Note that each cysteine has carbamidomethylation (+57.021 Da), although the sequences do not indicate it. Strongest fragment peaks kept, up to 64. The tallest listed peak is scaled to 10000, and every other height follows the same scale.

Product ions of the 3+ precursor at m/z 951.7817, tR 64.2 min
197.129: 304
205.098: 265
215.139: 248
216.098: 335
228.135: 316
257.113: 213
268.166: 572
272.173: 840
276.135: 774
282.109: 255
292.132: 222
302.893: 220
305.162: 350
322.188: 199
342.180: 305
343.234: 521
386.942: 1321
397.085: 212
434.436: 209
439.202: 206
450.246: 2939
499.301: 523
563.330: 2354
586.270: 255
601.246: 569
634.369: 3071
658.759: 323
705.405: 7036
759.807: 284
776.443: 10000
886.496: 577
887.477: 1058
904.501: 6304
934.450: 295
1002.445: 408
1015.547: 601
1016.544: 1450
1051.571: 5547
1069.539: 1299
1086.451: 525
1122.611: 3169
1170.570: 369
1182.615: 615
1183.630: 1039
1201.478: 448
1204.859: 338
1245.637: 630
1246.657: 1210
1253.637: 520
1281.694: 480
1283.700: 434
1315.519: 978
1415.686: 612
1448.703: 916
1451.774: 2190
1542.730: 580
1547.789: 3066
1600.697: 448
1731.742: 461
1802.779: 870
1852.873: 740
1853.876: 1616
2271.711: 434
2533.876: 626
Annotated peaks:
- 776.443: y8
- 705.405: y7
- 904.501: y9
- 1051.571: y10
- 1122.611: y11
- 634.369: y6
- 450.246: y4
- 563.330: y5
- 1853.876: y18
- 887.477: y9-NH3
- 1802.779: b17
- 276.135: int. FQ
- 1542.730: y15
- 268.166: b3-H2O
- 601.246: int. PVDSSD
- 1253.637: y12
- 1731.742: b16
- 1600.697: b15
- 305.162: y2-NH3
- 228.135: int. IN
- 342.180: int. QAAA
- 197.129: int. PV
- 215.139: int. TI
- 292.132: int. QY
- 322.188: y2
Proposed peptide: ATINDGQYHPVDSSDMAFQAAAIGAFR (fairly high)
PTMs: none
Elemental formula: C124H185N35O41S
Intensity explained: 65%
Cleavages seen: 12 of 26
Observed mass: 2852.323 Da
Order taken from the database: A1-H9, P10-D12, S13-D15, G24-A25, F26-R27

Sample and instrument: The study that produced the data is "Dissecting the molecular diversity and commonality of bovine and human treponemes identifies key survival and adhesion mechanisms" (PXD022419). The sample: organism: Treponema phagedenis; material: cell pellet. Proteins were digested with trypsin. Instrument of acquisition: Q Exactive.